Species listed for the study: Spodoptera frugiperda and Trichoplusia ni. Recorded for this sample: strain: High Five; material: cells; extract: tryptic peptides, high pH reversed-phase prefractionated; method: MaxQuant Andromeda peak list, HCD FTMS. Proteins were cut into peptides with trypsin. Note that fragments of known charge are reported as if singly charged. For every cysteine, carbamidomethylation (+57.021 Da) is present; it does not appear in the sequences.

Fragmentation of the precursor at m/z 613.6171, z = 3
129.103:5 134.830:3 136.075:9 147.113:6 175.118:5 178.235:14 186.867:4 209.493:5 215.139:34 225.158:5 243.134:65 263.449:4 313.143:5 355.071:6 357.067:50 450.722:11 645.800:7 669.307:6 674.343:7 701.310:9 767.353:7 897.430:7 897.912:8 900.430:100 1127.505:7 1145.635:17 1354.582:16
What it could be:
1) IEIEYGSM[+15.9949]PESHFQR: fairly confident, 90%
PTMs: oxidation on M8
Monoisotopic mass: 1837.8305 Da
Mass error: -0.6 ppm
Explained intensity: 58%
Precursor neutral mass: 1837.829 Da
Order not fixed by the main ion series: I1-E2, I3-E4, Y5-M8, P9-E10, S11-Q14
Peak assignments:
m/z 136.075: imm(Y)
m/z 175.118: y(1)
m/z 215.139: a(2)
m/z 243.134: b(2)
m/z 450.722: y(7)++
m/z 674.343: y(5)
m/z 900.430: y(7)
m/z 1354.582: y(11)